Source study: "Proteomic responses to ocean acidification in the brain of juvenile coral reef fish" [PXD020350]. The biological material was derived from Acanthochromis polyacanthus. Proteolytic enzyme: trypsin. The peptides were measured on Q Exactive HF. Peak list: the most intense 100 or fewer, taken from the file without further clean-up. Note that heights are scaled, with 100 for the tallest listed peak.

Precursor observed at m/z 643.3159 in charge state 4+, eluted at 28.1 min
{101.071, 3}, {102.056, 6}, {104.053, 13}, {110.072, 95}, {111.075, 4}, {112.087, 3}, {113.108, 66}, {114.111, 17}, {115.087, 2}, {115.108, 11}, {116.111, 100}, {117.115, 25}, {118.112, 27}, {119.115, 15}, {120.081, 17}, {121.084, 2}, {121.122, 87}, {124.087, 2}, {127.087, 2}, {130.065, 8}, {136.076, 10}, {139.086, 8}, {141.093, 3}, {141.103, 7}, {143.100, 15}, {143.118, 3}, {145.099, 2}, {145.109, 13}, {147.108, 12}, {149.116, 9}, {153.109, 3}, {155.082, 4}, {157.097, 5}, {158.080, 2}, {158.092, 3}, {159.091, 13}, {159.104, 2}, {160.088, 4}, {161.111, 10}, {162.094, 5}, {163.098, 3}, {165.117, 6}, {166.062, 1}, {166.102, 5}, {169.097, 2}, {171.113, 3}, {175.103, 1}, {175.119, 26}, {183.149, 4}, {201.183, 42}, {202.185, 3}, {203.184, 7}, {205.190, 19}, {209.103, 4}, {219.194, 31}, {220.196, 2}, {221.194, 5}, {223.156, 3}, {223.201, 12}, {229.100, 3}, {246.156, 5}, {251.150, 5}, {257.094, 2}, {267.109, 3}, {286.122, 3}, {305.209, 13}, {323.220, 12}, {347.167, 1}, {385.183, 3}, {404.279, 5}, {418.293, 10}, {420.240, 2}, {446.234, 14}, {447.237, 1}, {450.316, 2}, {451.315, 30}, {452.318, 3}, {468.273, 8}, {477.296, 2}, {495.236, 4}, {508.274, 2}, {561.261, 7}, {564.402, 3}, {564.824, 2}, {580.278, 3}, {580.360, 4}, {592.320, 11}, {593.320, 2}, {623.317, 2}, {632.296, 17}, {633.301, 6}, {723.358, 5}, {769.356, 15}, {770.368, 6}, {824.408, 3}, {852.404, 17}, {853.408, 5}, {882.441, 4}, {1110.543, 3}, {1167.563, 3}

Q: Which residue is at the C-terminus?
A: Arginine (R).

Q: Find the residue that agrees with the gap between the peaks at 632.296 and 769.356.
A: The gap equals 137.060 and corresponds to histidine (H), which has a residue mass of 137.059.

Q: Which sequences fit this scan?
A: [iTRAQ8plex]-TADMEHLGIMGPMIHADVGDR, probability 0.99

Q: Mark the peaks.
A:
imm E 102.056
imm M 104.053
imm H 110.072
imm H 13C 111.075
imm R-NH3 112.087
tag reporter 113.108
tag reporter 114.111
tag reporter 115.108
tag reporter 116.111
tag reporter 117.115
tag reporter 118.112
tag reporter 119.115
tag reporter 121.122
y_1-NH3 158.092
y_1 175.119
MGP internal 286.122
intact tag 305.209
y_3 347.167
y_7^2 385.183
y_4 446.234
y_4 13C 447.237
b_2 477.296
b_6^2 495.236
y_5 561.261
b_3 592.320
b_3 13C 593.320
y_6 632.296
y_6 13C 633.301
b_4 723.358
y_7 769.356
a_5 824.408
b_5 852.404
b_5 13C 853.408
y_8 882.441
y_10 1110.543
y_11 1167.563

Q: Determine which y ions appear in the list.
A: y1, y3, y4, y5, y6, y7, y8, y10 and y11.

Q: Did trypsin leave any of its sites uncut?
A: No missed cleavages.

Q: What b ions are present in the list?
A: b2, b3, b4, b5 and b6.

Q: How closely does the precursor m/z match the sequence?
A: Theoretical m/z = 643.3171, thus error = -1.9 ppm.